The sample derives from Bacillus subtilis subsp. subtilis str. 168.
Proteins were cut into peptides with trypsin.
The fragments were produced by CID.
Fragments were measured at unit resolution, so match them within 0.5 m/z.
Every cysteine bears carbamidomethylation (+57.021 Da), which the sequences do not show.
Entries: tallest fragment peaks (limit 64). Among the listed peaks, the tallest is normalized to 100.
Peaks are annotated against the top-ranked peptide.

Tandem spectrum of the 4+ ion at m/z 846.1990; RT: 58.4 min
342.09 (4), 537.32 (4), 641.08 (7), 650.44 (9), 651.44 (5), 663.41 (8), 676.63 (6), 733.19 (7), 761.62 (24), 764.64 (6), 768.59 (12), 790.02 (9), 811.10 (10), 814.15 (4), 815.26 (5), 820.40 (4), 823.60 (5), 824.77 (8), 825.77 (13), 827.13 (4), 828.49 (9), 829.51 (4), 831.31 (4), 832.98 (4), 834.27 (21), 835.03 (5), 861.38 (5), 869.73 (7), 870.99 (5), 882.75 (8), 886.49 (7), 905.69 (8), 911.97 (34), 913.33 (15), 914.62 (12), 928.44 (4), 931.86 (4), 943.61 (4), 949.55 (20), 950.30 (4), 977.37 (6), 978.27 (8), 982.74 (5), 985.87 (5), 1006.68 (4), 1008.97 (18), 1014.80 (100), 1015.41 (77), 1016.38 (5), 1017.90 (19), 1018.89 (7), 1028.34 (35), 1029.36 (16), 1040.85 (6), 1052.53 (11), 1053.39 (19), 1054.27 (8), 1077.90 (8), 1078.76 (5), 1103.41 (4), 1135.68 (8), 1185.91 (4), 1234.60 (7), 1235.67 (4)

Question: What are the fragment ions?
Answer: 768.59 [y15^2+], 834.27 [y16^2+ +M], 869.73 [y17^2+ +A], 913.33 [y18^2+ +S], 1028.34 [y20^2+ +TE], 1077.90 [y21^2+ +V], 1185.91 [y23^2+ +DT], 949.55 [y28^3+], 1014.80 [y30^3+ +PV], 1052.53 [y31^3+ +I], 537.32 [b5], 650.44 [b6 +I], 663.41 [y6-NH3], 651.44 [b6 M+1]

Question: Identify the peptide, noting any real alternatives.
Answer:
#1 LNIPVISAGM(ox)DTVTESAMAIAMARQGGLGIIHK | 0.99

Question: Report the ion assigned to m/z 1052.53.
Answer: The ion observed at m/z 1052.53 is y31^3+. It represents the last 31 residues (IPVISAGMDTVTESAMAIAMARQGGLGIIHK), charge 3+.

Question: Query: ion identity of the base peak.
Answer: m/z 1014.80 represents y30^3+, namely the last 30 residues (PVISAGMDTVTESAMAIAMARQGGLGIIHK), charge 3+.

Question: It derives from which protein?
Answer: Inosine-5'-monophosphate dehydrogenase (guaB, P21879), residues 42 to 74.

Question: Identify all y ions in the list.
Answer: y15, y16, y17, y18, y20, y21, y23, y28, y30 and y31.